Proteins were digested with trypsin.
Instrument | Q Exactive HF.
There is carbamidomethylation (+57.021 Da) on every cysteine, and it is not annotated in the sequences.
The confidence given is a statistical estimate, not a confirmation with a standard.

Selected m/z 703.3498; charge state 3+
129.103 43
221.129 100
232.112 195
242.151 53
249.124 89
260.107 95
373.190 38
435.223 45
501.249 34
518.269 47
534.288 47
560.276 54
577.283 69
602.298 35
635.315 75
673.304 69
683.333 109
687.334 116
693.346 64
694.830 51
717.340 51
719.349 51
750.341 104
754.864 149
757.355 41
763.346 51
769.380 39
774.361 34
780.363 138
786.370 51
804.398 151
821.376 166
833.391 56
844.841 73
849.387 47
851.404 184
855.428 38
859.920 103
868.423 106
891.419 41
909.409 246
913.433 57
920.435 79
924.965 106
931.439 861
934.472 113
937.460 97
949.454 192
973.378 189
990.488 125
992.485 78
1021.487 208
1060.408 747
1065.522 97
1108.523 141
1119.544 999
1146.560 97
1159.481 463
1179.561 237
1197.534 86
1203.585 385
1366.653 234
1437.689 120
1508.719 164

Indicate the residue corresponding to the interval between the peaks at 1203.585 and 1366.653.
They sit 163.068 apart, and that matches tyrosine (Y) (residue mass 163.063).

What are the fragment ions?
577.283 (y5), 763.346 (y7), 931.439 (y9), 1146.560 (y11), 1203.585 (y12), 602.298 (y12(2+)), 1366.653 (y13), 1437.689 (y14), 719.349 (y14(2+)), 1508.719 (y15), 754.864 (y15(2+)), 804.398 (y16(2+)), 868.423 (y17(2+)), 924.965 (y18(2+)), 260.107 (b2), 373.190 (b3), 501.249 (b4), 129.103 (y1-H2O), 913.433 (y9-H2O), 859.920 (y17-NH3(2+)), 232.112 (a2), 242.151 (int. VAA)

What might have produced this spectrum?
- CVIQVAAYGSKPAADEATEK: high

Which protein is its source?
SAG-related sequence protein SRS48K (TGVEG_441960, V4YIR2, Toxoplasma gondii), residues 175 to 194.

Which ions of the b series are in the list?
b2, b3 and b4.

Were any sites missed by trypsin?
No missed cleavages.

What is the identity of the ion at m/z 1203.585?
m/z 1203.585 is labelled y12, which refers to the last 12 residues (GSKPAADEATEK), charge 1+.